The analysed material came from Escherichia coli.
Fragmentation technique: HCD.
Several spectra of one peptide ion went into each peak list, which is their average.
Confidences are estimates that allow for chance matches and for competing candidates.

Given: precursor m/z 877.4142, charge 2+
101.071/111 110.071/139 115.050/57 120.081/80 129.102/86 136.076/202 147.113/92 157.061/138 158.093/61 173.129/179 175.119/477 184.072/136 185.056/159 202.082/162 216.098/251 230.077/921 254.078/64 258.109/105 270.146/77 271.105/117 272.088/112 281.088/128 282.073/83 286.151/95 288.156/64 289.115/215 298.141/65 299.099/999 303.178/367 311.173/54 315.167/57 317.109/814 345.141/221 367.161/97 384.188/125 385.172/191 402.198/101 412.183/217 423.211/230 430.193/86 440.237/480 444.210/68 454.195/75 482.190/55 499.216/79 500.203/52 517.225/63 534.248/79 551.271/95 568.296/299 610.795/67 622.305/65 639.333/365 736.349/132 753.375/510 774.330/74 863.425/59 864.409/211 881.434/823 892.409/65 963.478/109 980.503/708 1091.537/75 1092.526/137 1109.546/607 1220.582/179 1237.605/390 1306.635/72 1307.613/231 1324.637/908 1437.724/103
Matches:
1. NN(deam)SLSQEVQNAQHQR (low)
2. N(deam)NSLSQEVQNAQHQR (low)
Protein: Cell division protein ZapB (zapB, P0AF36)
Position in protein: 36-50
Interpreted peaks (best match): imm Q (101.071); imm H (110.071); y1-NH3 (158.093); y1 (175.119); a2 (202.082); int. SQ (216.098); b2 (230.077); int. QE (258.109); int. SLS-H2O (270.146); y2-NH3 (286.151); int. SLS (288.156); a3 (289.115); b3-H2O (299.099); y2 (303.178); b3 (317.109); int. SQE (345.141); a4 (402.198); b4-H2O (412.183); y3-NH3 (423.211); b4 (430.193); y3 (440.237); int. SQEV (444.210); b5-H2O (499.216); b5-NH3 (500.203); b5 (517.225); y4-NH3 (551.271); y4 (568.296); y10-NH3++ (610.795); y5-NH3 (622.305); y5 (639.333); y6-NH3 (736.349); y6 (753.375); b7 (774.330); y7-NH3 (864.409); y7 (881.434); y8-NH3 (963.478); y8 (980.503); y9-H2O (1091.537); y9-NH3 (1092.526); y9 (1109.546); y10-NH3 (1220.582); y10 (1237.605); y11-H2O (1306.635); y11-NH3 (1307.613); y11 (1324.637); y12 (1437.724)